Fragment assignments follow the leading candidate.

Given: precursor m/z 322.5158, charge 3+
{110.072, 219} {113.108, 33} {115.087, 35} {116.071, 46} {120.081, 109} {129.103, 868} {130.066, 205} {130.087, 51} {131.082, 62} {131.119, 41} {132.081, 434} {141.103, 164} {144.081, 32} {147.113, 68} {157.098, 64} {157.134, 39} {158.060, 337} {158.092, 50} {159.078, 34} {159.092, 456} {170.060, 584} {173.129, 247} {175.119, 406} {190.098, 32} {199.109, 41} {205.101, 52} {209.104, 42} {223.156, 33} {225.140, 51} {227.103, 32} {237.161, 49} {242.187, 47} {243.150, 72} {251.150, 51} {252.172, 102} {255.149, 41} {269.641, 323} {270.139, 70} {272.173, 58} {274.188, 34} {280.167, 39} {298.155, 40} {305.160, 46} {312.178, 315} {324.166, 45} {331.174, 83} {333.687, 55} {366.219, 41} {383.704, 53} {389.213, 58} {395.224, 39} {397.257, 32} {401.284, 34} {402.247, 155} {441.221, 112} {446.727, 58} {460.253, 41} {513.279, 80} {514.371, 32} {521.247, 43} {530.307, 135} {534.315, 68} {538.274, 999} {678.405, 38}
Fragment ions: immonium H (110.072); y1-NH3 (158.092); immonium W (159.092); y1 (175.119); y4^2 (269.641); a2 (272.173); y2 (312.178); y5^2 (333.687); y3 (441.221); y4-NH3 (521.247); y4 (538.274)
Candidates: {"WLKPEHR": 0.99}
Modifications: none | Backbone bonds with an ion: 5 of 6 | Protein: Aldehyde dehydrogenase family 16 member A1 (ALDH16A1, Q8IZ83) | Position in protein: 48-54 | Species: Homo sapiens | Neutral mass: 964.526 Da | Stretches of unproven order: W1-L2

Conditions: Material from Homo sapiens was analysed. Sample details: material: cell line. Digestion was done with trypsin. Note that fragmentation was by HCD.